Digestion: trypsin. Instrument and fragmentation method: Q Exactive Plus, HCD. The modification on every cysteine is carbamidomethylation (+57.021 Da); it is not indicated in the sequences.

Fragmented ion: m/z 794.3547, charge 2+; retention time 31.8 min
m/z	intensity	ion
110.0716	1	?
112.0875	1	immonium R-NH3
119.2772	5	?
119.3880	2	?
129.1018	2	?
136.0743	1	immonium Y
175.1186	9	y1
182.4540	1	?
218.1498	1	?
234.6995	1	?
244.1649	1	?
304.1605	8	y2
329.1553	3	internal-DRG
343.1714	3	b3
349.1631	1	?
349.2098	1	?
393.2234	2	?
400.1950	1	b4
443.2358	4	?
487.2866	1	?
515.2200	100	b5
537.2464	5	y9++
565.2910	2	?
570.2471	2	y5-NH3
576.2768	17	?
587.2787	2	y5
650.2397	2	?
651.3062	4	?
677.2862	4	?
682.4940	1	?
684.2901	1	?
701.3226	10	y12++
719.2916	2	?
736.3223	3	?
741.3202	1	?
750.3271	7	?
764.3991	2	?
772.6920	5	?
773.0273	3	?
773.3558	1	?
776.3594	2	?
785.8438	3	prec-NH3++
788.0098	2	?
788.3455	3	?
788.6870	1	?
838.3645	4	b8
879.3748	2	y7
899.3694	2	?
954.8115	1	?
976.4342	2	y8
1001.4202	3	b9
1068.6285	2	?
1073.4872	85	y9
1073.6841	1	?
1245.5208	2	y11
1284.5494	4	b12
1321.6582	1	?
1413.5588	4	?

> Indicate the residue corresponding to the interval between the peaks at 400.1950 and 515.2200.
The separation is 115.0250, consistent with aspartate (D) at residue mass 115.0269.

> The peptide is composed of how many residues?
Number of residues: 14.

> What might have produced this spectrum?
ADRGDPPEYPGEER
Reliability: 0.99
Alternative assignments: none close

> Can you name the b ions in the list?
b3, b4, b5, b8, b9 and b12.

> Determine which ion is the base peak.
It is b5 at m/z 515.2200: the first 5 residues (ADRGD), charge 1+.

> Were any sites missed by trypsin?
Count: 1. Location: after R3.